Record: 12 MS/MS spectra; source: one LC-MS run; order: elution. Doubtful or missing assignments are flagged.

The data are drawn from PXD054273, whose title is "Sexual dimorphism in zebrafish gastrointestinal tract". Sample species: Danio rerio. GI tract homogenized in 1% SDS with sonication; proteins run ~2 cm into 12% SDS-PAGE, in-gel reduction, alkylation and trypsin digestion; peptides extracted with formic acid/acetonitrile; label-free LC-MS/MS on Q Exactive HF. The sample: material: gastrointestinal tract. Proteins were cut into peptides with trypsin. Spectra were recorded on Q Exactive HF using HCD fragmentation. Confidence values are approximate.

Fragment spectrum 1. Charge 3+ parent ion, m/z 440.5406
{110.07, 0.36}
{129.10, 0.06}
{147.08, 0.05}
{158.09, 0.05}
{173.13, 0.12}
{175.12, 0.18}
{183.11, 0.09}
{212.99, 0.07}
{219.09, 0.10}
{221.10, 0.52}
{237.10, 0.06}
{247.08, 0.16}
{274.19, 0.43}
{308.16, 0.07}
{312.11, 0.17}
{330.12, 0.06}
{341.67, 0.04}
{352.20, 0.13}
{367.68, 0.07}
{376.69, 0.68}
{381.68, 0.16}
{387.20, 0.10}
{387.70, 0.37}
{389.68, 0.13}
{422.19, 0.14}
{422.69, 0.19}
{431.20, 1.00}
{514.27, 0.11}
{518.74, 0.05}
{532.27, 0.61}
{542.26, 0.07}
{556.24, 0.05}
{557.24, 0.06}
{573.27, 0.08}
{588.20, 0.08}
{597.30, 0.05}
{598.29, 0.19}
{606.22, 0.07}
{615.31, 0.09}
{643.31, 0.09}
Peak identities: 147.08 -> y1; 573.27 -> b5; 518.74 -> b10++; 556.24 -> b5-NH3; 110.07 -> H immonium
Top hit: SREEAHGTPAHQ
Confidence: less likely, 30%
Alternatives: none
Measured neutral mass: 1318.600 Da

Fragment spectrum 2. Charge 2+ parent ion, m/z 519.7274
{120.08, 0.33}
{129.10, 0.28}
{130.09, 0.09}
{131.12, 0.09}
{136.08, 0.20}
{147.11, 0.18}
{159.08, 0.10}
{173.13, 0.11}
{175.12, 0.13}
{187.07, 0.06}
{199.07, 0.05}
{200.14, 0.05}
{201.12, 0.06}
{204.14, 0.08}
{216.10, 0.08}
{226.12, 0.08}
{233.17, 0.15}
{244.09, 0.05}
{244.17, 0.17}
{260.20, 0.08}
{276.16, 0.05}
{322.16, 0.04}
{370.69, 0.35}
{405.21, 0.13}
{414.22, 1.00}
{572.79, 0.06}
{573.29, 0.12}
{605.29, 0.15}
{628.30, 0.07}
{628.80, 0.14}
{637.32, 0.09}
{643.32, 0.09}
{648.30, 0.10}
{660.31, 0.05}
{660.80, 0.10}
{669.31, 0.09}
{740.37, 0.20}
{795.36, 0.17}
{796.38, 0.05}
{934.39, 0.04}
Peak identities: 175.12 -> y1; 648.30 -> y6; 795.36 -> y7; 244.09 -> b2; 216.10 -> a2; 120.08 -> F immonium
Top hit: NEFESAADR
Confidence: more likely than not, 65%
Alternatives: none
Measured neutral mass: 1037.440 Da

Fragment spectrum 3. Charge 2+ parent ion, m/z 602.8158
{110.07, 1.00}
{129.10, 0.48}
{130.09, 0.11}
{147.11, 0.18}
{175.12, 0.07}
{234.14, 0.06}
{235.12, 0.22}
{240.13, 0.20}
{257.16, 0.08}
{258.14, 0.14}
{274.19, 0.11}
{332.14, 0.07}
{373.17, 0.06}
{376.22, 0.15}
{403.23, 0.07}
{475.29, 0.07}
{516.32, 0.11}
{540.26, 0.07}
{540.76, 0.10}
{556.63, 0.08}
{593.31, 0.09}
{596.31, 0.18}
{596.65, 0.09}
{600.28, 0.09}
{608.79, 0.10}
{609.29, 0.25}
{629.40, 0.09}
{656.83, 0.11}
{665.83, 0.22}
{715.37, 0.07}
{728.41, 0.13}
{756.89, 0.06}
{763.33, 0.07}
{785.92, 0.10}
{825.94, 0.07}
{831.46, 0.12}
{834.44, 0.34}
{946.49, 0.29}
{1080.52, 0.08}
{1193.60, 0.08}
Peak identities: 175.12 -> y1; 274.19 -> y2; 403.23 -> y3; 516.32 -> y4; 629.40 -> y5; 831.46 -> y7; 946.49 -> y8; 258.14 -> b2; 373.17 -> b3; 257.16 -> y2-NH3; 240.13 -> b2-H2O; 593.31 -> precursor-H2O++
Top hit: EKDSDIIEVR selected as M+1
Confidence: almost certain, 99%
Alternatives: none
Elemental formula: C50H86N14O20
Explained intensity: 23%
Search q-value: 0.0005
Taxon: Danio rerio
Measured neutral mass: 1203.617 Da (M+1 peak)

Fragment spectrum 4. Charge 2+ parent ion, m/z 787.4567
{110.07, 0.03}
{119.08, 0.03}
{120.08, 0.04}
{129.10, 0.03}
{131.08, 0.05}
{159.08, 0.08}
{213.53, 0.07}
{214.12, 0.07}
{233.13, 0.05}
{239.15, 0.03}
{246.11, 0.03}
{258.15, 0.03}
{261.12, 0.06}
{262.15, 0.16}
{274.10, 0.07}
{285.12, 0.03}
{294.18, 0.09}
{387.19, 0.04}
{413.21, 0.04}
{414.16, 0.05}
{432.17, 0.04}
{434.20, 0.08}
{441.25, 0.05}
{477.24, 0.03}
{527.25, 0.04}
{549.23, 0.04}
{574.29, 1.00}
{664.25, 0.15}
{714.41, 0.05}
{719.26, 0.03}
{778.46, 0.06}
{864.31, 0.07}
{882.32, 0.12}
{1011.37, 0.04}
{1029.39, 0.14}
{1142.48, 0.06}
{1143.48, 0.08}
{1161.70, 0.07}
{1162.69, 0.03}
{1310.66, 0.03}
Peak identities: 413.21 -> y3; 1161.70 -> b11; 714.41 -> b13++; 129.10 -> y1-H2O; 258.15 -> y2-H2O; 239.15 -> b2-NH3; 778.46 -> precursor-H2O++; 110.07 -> H immonium
Top hit: VRPIPGLVLTDHEK
Confidence: about even, 55%
Alternatives: none
Measured neutral mass: 1572.899 Da

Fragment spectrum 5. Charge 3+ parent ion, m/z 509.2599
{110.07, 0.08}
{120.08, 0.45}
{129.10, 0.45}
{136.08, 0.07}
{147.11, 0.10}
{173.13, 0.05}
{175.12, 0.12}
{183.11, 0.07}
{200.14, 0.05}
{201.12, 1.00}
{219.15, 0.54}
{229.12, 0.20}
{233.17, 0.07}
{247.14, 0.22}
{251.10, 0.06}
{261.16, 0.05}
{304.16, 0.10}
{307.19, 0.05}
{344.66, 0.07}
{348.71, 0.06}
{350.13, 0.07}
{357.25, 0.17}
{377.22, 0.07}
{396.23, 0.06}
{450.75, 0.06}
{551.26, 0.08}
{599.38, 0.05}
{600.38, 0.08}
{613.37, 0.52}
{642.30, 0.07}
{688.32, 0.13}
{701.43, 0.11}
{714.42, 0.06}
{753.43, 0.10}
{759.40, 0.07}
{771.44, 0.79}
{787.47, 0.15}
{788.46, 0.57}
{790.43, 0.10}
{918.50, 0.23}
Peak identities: 175.12 -> y1; 551.26 -> y4; 688.32 -> y5; 344.66 -> y5++; 642.30 -> y10++; 110.07 -> H immonium; 120.08 -> F immonium; 136.08 -> Y immonium
Top hit: LKDYAFVHFNDR selected as M+1
Confidence: more likely than not, 65%
Alternatives: none
Measured neutral mass: 1524.758 Da (M+1 peak)

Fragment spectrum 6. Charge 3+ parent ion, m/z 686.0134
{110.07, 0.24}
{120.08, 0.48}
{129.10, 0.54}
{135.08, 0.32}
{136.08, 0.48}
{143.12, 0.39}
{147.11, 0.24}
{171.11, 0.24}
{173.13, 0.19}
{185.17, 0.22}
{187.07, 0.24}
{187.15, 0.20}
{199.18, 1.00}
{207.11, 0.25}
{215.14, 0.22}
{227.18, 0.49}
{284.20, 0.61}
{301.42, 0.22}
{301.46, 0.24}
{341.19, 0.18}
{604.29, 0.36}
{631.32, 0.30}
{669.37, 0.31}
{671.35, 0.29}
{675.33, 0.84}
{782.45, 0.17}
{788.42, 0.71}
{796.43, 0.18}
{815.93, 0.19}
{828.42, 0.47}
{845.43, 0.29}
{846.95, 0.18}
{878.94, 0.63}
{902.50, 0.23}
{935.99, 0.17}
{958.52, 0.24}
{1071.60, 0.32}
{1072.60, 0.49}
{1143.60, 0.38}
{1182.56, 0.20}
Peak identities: 147.11 -> y1; 341.19 -> y2; 669.37 -> y6; 782.45 -> y7; 828.42 -> y16++; 878.94 -> y17++; 187.07 -> b2; 129.10 -> y1-H2O; 110.07 -> H immonium; 120.08 -> F immonium
Top hit: ADLTGM(+15.99)TGHGGLFLSAVAH(+57.02)K
Confidence: about even, 40%
Alternatives: none
Measured neutral mass: 2055.018 Da

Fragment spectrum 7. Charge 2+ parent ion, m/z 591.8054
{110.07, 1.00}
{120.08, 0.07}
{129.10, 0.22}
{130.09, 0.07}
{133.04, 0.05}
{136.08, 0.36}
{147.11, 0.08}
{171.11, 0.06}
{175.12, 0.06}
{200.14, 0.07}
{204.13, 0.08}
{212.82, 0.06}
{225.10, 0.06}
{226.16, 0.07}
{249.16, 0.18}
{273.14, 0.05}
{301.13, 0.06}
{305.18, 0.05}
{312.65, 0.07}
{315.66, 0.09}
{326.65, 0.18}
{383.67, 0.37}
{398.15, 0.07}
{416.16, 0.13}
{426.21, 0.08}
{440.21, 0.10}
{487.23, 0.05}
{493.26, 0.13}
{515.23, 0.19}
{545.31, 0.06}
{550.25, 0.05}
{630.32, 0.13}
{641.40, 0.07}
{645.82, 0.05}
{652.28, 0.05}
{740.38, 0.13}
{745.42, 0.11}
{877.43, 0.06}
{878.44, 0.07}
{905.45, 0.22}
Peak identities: 175.12 -> y1; 545.31 -> y4; 745.42 -> y6; 905.45 -> y7; 249.16 -> a2; 133.04 -> C(cam) immonium; 136.08 -> Y immonium
Top hit: YLC(+57.02)SLLQER selected as M+1
Confidence: highly likely, 85%
Alternatives: none
Elemental formula: C51H84N14O16S
Explained intensity: 20%
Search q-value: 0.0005
Taxon: Danio rerio
Measured neutral mass: 1181.596 Da (M+1 peak)

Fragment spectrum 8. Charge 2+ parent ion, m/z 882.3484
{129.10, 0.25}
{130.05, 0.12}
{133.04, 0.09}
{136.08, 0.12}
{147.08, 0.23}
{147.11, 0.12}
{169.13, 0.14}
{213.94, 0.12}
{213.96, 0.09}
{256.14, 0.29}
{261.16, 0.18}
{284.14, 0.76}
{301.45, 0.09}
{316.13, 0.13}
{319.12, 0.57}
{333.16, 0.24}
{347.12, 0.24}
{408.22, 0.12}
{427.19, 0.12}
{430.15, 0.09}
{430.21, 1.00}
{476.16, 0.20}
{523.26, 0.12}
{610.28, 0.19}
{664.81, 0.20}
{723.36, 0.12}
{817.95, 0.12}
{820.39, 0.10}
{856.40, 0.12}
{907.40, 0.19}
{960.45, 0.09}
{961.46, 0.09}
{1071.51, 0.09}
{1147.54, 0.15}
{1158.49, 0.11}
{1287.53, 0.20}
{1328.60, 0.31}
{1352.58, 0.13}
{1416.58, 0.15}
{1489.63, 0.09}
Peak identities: 147.11 -> y1; 261.16 -> y2; 408.22 -> y3; 610.28 -> y5; 1158.49 -> y9; 1287.53 -> y10; 1416.58 -> y11; 347.12 -> b2; 476.16 -> b3; 129.10 -> y1-H2O; 1352.58 -> y11-CH4SO; 133.04 -> a1; 319.12 -> a2
Top hit: C(+57.02)WEEC(+57.02)M(+15.99)QLSDFNK selected as M+1
Confidence: almost certain, 99%
Alternatives: none
Elemental formula: C73H107N19O26S3
Explained intensity: 32%
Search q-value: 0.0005
Taxon: Danio rerio
Measured neutral mass: 1762.682 Da (M+1 peak)

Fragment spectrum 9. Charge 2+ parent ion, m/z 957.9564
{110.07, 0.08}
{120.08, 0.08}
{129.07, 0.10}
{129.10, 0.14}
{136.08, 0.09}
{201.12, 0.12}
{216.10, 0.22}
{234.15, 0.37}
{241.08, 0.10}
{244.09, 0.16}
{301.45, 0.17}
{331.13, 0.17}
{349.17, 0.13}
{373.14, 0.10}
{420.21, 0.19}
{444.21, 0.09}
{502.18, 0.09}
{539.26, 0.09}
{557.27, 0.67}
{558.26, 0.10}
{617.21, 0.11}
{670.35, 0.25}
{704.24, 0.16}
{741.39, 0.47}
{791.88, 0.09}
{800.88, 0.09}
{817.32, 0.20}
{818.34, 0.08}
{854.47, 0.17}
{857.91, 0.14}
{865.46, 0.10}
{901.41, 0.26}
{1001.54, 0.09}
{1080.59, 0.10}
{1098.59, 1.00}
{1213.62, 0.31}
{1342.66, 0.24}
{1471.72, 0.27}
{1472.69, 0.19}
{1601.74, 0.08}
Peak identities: 234.15 -> y2; 349.17 -> y3; 420.21 -> y4; 557.27 -> y5; 670.35 -> y6; 741.39 -> y7; 854.47 -> y8; 1001.54 -> y9; 1098.59 -> y10; 1213.62 -> y11; 1342.66 -> y12; 1471.72 -> y13; 800.88 -> y14++; 857.91 -> y15++; 901.41 -> y16++; 201.12 -> b2; 444.21 -> b4; 817.32 -> b7; 129.10 -> y1-H2O; 539.26 -> y5-H2O; 1080.59 -> y10-H2O; 791.88 -> y14-H2O++; 216.10 -> int. NQ(+0.98)-CO; 244.09 -> int. NQ(+0.98); 331.13 -> int. SNQ(+0.98); 373.14 -> int. NQ(+0.98)E; 502.18 -> int. NQ(+0.98)EE; 110.07 -> H immonium; 120.08 -> F immonium
Top hit: ISNQ(+0.98)EEDPFIAIHADSK
Confidence: more likely than not, 65%
Alternatives: ISN(+0.98)QEEDPFIAIHADSK (less likely, 30%)
These differ only in where the modification sits.
Taxon: Danio rerio
Measured neutral mass: 1913.898 Da

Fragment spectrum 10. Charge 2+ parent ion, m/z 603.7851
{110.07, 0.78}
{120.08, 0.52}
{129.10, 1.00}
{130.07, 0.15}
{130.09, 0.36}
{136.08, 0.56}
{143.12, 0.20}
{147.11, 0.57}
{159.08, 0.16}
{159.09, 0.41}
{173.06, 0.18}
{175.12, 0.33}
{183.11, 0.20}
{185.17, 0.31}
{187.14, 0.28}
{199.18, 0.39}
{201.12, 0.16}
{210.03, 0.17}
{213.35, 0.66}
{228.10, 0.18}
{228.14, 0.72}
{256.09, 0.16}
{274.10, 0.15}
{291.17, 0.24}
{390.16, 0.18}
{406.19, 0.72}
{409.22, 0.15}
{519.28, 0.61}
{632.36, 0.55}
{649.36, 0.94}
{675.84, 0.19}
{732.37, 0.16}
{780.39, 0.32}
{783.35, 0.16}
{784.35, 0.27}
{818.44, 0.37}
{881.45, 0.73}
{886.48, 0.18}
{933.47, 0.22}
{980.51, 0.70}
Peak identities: 147.11 -> y1; 291.17 -> y3; 406.19 -> y4; 519.28 -> y5; 632.36 -> y6; 818.44 -> y7; 933.47 -> y8; 173.06 -> b2; 274.10 -> b3; 129.10 -> y1-H2O; 130.09 -> y1-NH3; 256.09 -> b3-H2O; 159.09 -> W immonium
Top hit: DGTDWILN(+0.98)GSK
Confidence: almost certain, 99%
Alternatives: none
Elemental formula: C52H79N13O20
Explained intensity: 36%
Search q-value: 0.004
Taxon: Danio rerio
Measured neutral mass: 1205.556 Da

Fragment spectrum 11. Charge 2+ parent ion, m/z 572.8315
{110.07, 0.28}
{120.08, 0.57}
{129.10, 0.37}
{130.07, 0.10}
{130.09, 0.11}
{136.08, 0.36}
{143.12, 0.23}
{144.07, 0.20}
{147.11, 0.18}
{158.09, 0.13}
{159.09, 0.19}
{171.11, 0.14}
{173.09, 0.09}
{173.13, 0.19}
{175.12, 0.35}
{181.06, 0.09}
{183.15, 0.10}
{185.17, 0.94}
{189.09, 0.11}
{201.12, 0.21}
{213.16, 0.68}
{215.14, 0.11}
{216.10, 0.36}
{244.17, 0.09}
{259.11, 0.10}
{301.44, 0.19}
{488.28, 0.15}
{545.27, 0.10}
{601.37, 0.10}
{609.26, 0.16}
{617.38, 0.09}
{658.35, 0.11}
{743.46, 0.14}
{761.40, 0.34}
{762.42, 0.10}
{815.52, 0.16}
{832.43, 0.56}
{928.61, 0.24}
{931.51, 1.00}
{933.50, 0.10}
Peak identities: 175.12 -> y1; 488.28 -> y4; 601.37 -> y5; 761.40 -> y6; 832.43 -> y7; 931.51 -> y8; 213.16 -> b2; 158.09 -> y1-NH3; 185.17 -> a2; 143.12 -> int. VA-CO; 171.11 -> int. VA
Top hit: IVVAC(+57.02)IEALR selected as M+1
Confidence: almost certain, 99%
Alternatives: none
Elemental formula: C50H90N14O14S
Explained intensity: 47%
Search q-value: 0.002
Taxon: Danio rerio
Measured neutral mass: 1143.648 Da (M+1 peak)

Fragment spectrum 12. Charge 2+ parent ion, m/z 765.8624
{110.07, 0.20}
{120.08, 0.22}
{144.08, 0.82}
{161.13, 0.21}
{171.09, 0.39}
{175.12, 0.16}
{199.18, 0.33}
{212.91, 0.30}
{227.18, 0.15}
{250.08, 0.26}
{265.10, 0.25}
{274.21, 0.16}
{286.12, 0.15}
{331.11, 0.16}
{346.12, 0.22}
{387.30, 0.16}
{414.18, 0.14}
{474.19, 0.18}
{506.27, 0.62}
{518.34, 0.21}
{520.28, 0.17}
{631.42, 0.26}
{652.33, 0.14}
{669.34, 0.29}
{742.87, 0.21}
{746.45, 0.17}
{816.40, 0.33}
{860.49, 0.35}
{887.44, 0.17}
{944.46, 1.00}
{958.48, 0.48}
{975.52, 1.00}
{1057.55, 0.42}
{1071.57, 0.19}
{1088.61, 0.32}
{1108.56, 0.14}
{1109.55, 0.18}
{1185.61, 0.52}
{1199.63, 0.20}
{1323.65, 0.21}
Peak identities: 175.12 -> y1; 506.27 -> y4; 669.34 -> y5; 816.40 -> y6; 887.44 -> y7; 944.46 -> y8; 1057.55 -> y9; 1185.61 -> y10; 346.12 -> b2; 474.19 -> b3; 120.08 -> F immonium
Top hit: (+27.99)-WMQLGAFYPFSR
Confidence: highly likely, 90%
Alternatives: none
Elemental formula: C74H99N17O17S
Explained intensity: 34%
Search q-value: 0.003
Taxon: Danio rerio
Measured neutral mass: 1529.710 Da